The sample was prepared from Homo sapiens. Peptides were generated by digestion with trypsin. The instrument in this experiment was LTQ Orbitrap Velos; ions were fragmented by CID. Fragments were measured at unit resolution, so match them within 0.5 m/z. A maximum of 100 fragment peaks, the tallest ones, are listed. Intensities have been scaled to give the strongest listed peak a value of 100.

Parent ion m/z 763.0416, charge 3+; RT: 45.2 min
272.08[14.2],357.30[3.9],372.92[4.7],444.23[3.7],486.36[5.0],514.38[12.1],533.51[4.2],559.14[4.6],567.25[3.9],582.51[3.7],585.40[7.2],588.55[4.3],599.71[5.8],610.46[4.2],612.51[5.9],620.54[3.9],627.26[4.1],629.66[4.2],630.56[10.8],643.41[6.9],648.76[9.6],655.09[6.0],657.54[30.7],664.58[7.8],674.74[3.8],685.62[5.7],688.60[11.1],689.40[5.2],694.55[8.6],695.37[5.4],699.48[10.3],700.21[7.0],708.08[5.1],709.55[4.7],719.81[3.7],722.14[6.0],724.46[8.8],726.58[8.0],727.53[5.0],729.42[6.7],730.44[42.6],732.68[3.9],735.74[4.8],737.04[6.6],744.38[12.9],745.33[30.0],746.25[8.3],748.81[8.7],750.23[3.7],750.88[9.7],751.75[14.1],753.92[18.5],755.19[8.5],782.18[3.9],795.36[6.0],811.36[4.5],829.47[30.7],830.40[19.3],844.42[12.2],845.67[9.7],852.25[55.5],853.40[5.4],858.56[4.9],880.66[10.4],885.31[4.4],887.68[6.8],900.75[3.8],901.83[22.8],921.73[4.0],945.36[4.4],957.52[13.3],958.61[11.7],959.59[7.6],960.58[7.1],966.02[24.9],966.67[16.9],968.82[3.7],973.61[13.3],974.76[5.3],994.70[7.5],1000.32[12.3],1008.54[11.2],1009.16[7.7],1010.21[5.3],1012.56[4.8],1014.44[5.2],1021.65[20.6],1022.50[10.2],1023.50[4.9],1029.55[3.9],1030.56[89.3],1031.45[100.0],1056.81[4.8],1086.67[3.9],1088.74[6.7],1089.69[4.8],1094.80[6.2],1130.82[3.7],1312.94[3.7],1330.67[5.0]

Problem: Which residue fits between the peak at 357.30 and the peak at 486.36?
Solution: A difference of 129.06 is observed; it matches glutamate (E), residue mass 129.04.

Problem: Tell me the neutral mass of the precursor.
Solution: 2286.103 Da. Working: subtract the proton mass 1.00728 from the m/z, then multiply by 3.

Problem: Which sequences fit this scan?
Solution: VKEEVWEETTVKGEEIEPR 90%

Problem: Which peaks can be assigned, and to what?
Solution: y2 272.08, y4 514.38, y5 643.41, y7 829.47, y8 957.52, y12++ 694.55, y14++ 852.25, y15++ 901.83, y16++ 966.02, y17++ 1030.56, y18++ 1094.80, b3 357.30, b4 486.36, b5 585.40, b8 1029.55, b11 1330.67, b17++ 1008.54, y17-H2O++ 1021.65, y7 isotope 830.40

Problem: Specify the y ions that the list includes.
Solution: y2, y4, y5, y7, y8, y12, y14, y15, y16, y17 and y18.

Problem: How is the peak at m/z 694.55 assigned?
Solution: The peak at m/z 694.55 is assigned to y12++, which represents the last 12 residues (ETTVKGEEIEPR), charge 2+.